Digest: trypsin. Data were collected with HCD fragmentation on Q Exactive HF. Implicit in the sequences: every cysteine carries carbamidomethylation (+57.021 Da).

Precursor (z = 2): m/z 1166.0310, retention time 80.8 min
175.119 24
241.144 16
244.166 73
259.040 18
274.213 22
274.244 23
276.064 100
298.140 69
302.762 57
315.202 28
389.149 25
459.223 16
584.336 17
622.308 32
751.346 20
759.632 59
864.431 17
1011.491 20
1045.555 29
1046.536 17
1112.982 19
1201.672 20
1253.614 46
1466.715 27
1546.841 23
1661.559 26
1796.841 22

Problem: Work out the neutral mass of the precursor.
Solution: 2330.047 Da [(m/z − 1.00728) × 2].

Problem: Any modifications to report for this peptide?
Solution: Negative.

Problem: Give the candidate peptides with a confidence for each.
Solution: DCIFSNQNVNQFLECFAPK
Estimated confidence: 99%

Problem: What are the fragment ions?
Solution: 244.166: y2; 315.202: y3; 622.308: y5; 751.346: y6; 864.431: y7; 1011.491: y8; 1253.614: y10; 1466.715: y12; 276.064: b2; 389.149: b3

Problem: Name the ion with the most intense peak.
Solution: m/z 276.064 is labelled b2, which refers to the first 2 residues (DC), charge 1+.

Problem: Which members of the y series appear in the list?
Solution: y2, y3, y5, y6, y7, y8, y10 and y12.

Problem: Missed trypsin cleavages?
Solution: No missed cleavages.

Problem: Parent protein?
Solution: Fatty acid synthase (FASN3, Q7PLB8), residues 1852 to 1870 (other genes whose proteins hold it: 2).